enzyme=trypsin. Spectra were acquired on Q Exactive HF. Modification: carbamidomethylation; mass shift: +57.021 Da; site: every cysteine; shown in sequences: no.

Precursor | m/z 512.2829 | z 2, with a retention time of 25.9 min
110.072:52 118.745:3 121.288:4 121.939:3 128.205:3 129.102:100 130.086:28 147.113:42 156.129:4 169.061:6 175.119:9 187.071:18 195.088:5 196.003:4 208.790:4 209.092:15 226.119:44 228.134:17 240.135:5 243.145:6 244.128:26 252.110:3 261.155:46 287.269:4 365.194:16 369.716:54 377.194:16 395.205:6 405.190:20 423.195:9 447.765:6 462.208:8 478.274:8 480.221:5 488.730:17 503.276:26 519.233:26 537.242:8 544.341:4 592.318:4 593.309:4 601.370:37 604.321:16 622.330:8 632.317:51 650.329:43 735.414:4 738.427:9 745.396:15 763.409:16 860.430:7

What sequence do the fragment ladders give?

For precursor m/z 512.2829 and charge 2+: neutral mass 1022.551 Da.

Series: y; read from: C-terminus; start: water plus a proton (19.018):
y1 147.113: +128.095 = K
y2 261.155: +114.042 = N
y ion 544.341: +283.186 = a gap, not read here
y ion 601.370: +57.029 = G
y ion 738.427: +137.057 = H
Spacing between the final y ion and MH+: 285.13 = perhaps E + R, or V + W (order unknown)

b ions read from the N-terminal end; the starting point is a proton (1.007):
b ion 187.071: +186.064 = perhaps W, or A + D, or E + G (order unknown)
b ion 423.195: +236.124 = perhaps H + V (order unknown)
b ion 480.221: +57.026 = G
b ion 537.242: +57.021 = G
b ion 650.329: +113.087 = L/I
b ion 763.409: +113.080 = L/I
How far from the last b ion to MH+ minus water? 242.14 = perhaps E + L/I, or K + N (order unknown)

Joining the ladders at b 187.071 and y 738.427: 99.07 = V

Combined: {186.064}VHGGLLNK. These steps give only the mass of each gap. L stands for leucine or isoleucine, which have the same mass.

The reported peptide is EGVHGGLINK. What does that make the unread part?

- EG: calculated 186.064, observed 186.064
Total: 1022.551 Da calculated, 1022.551 Da from the precursor.

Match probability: 99%
Marked peaks: 110.072 (imm. H), 129.102 (y1-H2O+), 130.086 (y1-NH3+), 147.113 (y1+), 169.061 (b2-H2O+), 187.071 (b2+), 195.088 (internal HG), 228.134 (internal IN), 243.145 (y2-H2O+), 244.128 (y2-NH3+), 252.110 (internal HGG), 261.155 (y2+), 365.194 (internal HGGL), 369.716 (y7++), 395.205 (a4+), 405.190 (b4-H2O+), 423.195 (b4+), 447.765 (y9++), 462.208 (b5-H2O+), 480.221 (b5+), 503.276 (prec-H2O++), 519.233 (b6-H2O+), 537.242 (b6+), 544.341 (y5+), 601.370 (y6+), 622.330 (a7+), 632.317 (b7-H2O+), 650.329 (b7+), 735.414 (a8+), 738.427 (y7+), 745.396 (b8-H2O+), 763.409 (b8+), 860.430 (b9-NH3+)